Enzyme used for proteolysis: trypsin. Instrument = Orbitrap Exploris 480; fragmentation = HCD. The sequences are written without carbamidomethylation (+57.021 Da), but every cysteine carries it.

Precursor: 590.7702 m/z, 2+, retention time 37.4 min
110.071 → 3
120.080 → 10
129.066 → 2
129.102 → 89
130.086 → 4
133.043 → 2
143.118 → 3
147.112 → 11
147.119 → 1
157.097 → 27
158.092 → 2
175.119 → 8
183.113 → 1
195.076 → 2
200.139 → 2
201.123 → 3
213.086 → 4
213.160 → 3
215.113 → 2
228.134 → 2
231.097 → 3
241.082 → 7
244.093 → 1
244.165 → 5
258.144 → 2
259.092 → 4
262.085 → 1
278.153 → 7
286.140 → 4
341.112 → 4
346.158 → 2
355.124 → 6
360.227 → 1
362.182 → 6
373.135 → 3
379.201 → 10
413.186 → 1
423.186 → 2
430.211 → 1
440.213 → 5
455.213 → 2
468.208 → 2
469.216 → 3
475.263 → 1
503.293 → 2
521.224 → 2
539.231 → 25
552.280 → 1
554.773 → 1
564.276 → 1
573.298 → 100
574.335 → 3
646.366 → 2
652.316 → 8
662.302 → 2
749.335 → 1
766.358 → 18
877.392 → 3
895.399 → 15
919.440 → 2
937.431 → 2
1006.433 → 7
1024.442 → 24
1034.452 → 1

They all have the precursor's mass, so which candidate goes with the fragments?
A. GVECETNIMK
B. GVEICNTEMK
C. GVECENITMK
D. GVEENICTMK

(D)
Count the b and y ions that match: 6 for A, 6 for B, 7 for C and 10 for D.

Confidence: 0.99
Explained peaks: 147.112 is y_1+ | 278.153 is y_2+ | 379.201 is y_3+ | 539.231 is y_4+ | 652.316 is y_5+ | 766.358 is y_6+ | 895.399 is y_7+ | 1024.442 is y_8+ | 157.097 is b_2+ | 286.140 is b_3+ | 130.086 is y_1-NH3+ | 521.224 is y_4-H2O+ | 749.335 is y_6-NH3+ | 877.392 is y_7-H2O+ | 1006.433 is y_8-H2O+ | 129.102 is a_2+ | 258.144 is a_3+ | 200.139 is internal NI-CO | 228.134 is internal NI | 231.097 is internal EE-CO | 241.082 is internal EE-H2O | 244.093 is internal EN | 259.092 is internal EE | 262.085 is internal CT | 355.124 is internal EEN-H2O | 373.135 is internal EEN | 133.043 is immonium C(cam)